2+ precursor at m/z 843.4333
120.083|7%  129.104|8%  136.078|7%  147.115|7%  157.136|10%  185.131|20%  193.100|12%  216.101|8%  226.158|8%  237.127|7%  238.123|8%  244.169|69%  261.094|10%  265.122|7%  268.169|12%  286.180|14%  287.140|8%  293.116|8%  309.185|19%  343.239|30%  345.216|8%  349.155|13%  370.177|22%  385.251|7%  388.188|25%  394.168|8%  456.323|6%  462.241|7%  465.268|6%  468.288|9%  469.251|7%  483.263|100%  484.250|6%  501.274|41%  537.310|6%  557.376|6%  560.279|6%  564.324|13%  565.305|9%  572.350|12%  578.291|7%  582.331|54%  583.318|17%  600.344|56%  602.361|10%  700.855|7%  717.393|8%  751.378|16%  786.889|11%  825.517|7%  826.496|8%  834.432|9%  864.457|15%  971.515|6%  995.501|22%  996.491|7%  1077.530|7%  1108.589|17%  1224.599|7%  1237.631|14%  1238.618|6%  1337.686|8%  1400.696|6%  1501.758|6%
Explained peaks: 147.115 y1; 244.169 y2; 345.216 y3; 602.361 y5; 717.393 y6; 864.457 y7; 995.501 y8; 1108.589 y9; 1237.631 y10; 1400.696 y11; 700.855 y11++; 1501.758 y12; 751.378 y12++; 786.889 y13++; 185.131 b2; 286.180 b3; 578.291 b5; 129.104 y1-H2O; 226.158 y2-H2O; 268.169 b3-H2O; 560.279 b5-H2O; 157.136 a2; 834.432 precursor-H2O++; 394.168 internal TYE; 120.083 imm(F); 136.078 imm(Y)
Candidate: IATYELMFDKETPK
Chance of being right: 0.90
Next best: none in contention
Mods: none
Mass error: +8.2 ppm
Explained intensity: 36%
Cleavages seen: 12 of 13
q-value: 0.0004
Source protein: Transcription antitermination protein NusB (nusB, A0A1D2K6T1)
Taxon: Brochothrix thermosphacta
Neutral mass: 1684.852 Da

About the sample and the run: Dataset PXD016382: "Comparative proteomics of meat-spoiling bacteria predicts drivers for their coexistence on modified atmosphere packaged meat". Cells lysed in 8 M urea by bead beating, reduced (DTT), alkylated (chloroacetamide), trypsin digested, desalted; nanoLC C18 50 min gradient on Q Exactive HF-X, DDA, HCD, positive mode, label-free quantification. The sample: material: bacterial cells; medium: meat simulation medium; time: exponential growth phase. For digestion, trypsin was used. Recorded with HCD fragmentation (instrument: Q Exactive HF-X).